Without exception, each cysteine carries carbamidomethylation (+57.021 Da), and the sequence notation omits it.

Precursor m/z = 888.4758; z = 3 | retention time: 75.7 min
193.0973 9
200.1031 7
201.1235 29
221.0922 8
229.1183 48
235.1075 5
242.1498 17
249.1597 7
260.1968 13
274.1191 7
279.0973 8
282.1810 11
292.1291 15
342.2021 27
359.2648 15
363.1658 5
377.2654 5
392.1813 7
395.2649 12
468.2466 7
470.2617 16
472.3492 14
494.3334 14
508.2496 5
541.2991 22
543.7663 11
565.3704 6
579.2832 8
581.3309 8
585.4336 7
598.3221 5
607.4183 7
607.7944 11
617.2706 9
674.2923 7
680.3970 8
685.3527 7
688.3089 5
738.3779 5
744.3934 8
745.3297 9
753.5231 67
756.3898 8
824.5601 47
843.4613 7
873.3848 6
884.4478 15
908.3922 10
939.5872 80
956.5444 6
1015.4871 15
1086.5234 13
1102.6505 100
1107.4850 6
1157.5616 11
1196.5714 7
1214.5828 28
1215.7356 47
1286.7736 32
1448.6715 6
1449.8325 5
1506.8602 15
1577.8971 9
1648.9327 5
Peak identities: internal-GY-28 193.10, internal-QA 200.10, a2 201.12, internal-GY 221.09, b2 229.12, internal-YA 235.11, internal-LQ 242.15, y2 260.20, internal-YD 279.10, internal-PAL 282.18, internal-AGY 292.13, b3 342.20, y3 359.26, internal-AAGY 363.17, y7^2+ 377.27, internal-LYD 392.18, internal-PALL 395.26, b4 470.26, y4 472.35, internal-PALLV 494.33, b5 541.30, y5 585.43, b6 598.32, internal-PALLVL 607.42, b7 685.35, b8-18 738.38, y7 753.52, b8 756.39, y8 824.56, b9 884.45, y9 939.59, b10 1015.49, b11 1086.52, y10 1102.65, b12 1157.56, b13-18 1196.57, b13 1214.58, y11 1215.74, y12 1286.77, b15 1448.67, y13 1449.83, y14 1506.86, y15 1577.90, y16 1648.93
Shortlist: {"DLLQAGSAQMAAGYALYDAPALLVLK": "secure, 99%"}
Modifications: none; Molecular formula: C121H195N29O36S; Monoisotopic mass: 2662.4040 Da; Bond coverage: 22 of 25; Protein: fructose-bisphosphatase (PHG027, Q7WXT9)

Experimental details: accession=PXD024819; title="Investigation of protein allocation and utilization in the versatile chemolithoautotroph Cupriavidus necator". Sample from Cupriavidus necator H16. The digesting enzyme was trypsin. Peptides were fragmented with HCD and the spectra were recorded on Q Exactive HF.